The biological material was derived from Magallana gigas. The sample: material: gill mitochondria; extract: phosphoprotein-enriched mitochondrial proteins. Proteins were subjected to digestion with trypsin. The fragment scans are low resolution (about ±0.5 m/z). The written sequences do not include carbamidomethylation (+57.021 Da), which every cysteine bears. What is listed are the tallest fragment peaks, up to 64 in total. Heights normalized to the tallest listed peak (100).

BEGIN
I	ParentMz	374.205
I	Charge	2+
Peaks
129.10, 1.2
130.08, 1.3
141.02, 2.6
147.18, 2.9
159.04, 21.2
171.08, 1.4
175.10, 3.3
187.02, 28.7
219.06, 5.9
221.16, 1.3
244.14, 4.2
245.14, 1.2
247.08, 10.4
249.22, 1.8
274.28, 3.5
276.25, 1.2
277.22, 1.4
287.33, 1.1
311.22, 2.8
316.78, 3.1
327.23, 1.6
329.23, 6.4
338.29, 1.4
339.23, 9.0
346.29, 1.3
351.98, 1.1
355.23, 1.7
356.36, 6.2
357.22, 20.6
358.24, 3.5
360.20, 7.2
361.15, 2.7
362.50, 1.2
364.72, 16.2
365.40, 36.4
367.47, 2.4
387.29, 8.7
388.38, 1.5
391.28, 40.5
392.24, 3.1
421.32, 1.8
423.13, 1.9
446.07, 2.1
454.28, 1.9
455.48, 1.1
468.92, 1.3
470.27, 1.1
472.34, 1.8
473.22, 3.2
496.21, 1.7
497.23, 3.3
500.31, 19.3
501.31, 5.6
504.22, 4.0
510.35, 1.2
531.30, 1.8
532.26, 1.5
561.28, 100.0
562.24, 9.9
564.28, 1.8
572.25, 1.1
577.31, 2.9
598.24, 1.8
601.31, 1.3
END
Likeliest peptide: DAGLPFK
Estimated confidence: firm, 99%
Molecular formula: C35H54N8O10
Theoretical neutral mass: 746.3963 Da
Neutral mass: 746.395 Da
Order taken from the database: P5-F6
Assignments: {"147.18": "y1", "391.28": "y3", "504.22": "y4", "561.28": "y5", "316.78": "y6(2+)", "187.02": "b2", "244.14": "b3", "357.22": "b4", "339.23": "b4-H2O", "159.04": "a2", "329.23": "a4", "365.40": "precursor-H2O(2+)", "358.24": "b4 isotope", "392.24": "y3 isotope", "562.24": "y5 isotope"}